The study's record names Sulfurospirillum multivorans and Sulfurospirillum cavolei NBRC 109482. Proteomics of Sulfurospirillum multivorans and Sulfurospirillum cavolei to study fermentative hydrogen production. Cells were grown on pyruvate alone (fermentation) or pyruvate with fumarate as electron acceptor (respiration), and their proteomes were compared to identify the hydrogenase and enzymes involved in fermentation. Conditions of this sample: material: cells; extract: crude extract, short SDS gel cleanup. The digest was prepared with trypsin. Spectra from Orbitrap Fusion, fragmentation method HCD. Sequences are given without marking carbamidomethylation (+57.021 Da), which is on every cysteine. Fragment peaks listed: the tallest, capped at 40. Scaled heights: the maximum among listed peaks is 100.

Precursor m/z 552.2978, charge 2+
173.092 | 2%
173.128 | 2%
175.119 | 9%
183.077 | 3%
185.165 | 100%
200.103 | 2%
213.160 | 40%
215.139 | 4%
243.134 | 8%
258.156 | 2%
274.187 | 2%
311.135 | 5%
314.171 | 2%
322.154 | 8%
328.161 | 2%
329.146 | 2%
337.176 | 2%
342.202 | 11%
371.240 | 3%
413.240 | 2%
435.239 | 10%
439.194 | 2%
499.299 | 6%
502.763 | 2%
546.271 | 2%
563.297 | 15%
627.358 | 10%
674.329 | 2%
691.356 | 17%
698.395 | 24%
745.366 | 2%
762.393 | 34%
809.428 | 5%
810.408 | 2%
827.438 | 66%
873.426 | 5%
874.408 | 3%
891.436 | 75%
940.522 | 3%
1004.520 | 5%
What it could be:
* VIEAQQLM[+15.9949]R [99%]
Modified residues: oxidation on M8; Chemical formula: C46H82N14O15S; Cleavages seen: 8 of 8; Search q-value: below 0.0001; Protein: Aspartate ammonia-lyase (aspA2, A0AA86E0R0); Protein positions: 215-223; Measured neutral mass: 1102.581 Da
Fragment matches:
175.119 → y1+
185.165 → a2+
200.103 → internal AQ
213.160 → b2+
215.139 → internal IE-CO
243.134 → internal IE
258.156 → y2-CH4SO+
311.135 → internal EAQ-H2O
314.171 → internal IEA
322.154 → y2+
328.161 → internal AQQ
329.146 → internal EAQ
342.202 → b3+
371.240 → y3-CH4SO+
413.240 → b4+
435.239 → y3+
499.299 → y4-CH4SO+
502.763 → y8++
546.271 → y4-NH3+
563.297 → y4+
627.358 → y5-CH4SO+
674.329 → y5-NH3+
691.356 → y5+
698.395 → y6-CH4SO+
745.366 → y6-NH3+
762.393 → y6+
827.438 → y7-CH4SO+
873.426 → y7-H2O+
874.408 → y7-NH3+
891.436 → y7+
940.522 → y8-CH4SO+
1004.520 → y8+